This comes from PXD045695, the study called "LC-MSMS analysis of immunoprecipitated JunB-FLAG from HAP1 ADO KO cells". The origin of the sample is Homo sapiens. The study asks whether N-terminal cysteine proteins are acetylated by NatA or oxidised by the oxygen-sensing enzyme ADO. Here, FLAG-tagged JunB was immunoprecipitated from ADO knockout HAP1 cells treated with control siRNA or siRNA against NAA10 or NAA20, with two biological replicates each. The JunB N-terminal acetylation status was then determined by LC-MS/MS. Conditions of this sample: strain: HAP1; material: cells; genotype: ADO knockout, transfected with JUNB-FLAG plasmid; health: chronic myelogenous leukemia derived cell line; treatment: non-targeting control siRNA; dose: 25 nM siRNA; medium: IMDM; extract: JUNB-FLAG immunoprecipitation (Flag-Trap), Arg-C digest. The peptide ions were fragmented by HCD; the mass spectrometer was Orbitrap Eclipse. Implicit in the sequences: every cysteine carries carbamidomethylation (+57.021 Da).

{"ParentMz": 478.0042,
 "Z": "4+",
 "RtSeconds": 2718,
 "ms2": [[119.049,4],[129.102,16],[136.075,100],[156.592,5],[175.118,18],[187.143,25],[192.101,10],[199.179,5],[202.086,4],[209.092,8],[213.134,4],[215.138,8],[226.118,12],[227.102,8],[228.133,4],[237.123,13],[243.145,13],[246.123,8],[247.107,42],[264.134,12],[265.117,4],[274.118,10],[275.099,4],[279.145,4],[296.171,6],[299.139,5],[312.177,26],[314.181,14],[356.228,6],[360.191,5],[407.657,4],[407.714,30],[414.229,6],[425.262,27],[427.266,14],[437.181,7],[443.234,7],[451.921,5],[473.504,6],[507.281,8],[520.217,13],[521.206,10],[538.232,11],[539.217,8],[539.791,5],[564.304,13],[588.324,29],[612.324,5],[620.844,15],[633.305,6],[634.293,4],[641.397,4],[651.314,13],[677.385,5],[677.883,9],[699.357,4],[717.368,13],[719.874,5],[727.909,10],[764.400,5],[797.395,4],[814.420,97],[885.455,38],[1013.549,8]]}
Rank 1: QYYTLLNKAPEYLHR
Conf.: confident, 99%
Close rivals: none in contention
Modified residues: none; Elemental formula: C89H133N23O24; Theoretical neutral mass: 1907.9894 Da; Backbone bonds with an ion: 12 of 14; Source protein: Ras GTPase-activating protein-binding protein 2 (G3BP2, Q9UN86); Taxon: Homo sapiens; Precursor neutral mass: 1907.988 Da; Order not shown by the fragments: Q1-Y3
Assignments:
175.118 → y1
312.177 → y2
156.592 → y2(2+)
425.262 → y3
213.134 → y3(2+)
588.324 → y4
717.368 → y5
814.420 → y6
407.714 → y6(2+)
885.455 → y7
443.234 → y7(2+)
1013.549 → y8
507.281 → y8(2+)
564.304 → y9(2+)
620.844 → y10(2+)
414.229 → y10(3+)
677.385 → y11(2+)
451.921 → y11(3+)
727.909 → y12(2+)
699.357 → y5-18
797.395 → y6-17
612.324 → y10-17(2+)
274.118 → b2-18
275.099 → b2-17
437.181 → b3-18
538.232 → b4-18
539.217 → b4-17
651.314 → b5-18
764.400 → b6-18
264.134 → a2
473.504 → precursor-18(4+)
187.143 → int TL-28
209.092 → int PE-18
215.138 → int TL
227.102 → int PE
228.133 → int LN
237.123 → int YT-28
243.145 → int NK
247.107 → int YT-18
265.117 → int YT
314.181 → int NKA
356.228 → int LNK
427.266 → int LNKA
136.075 → Imm-Y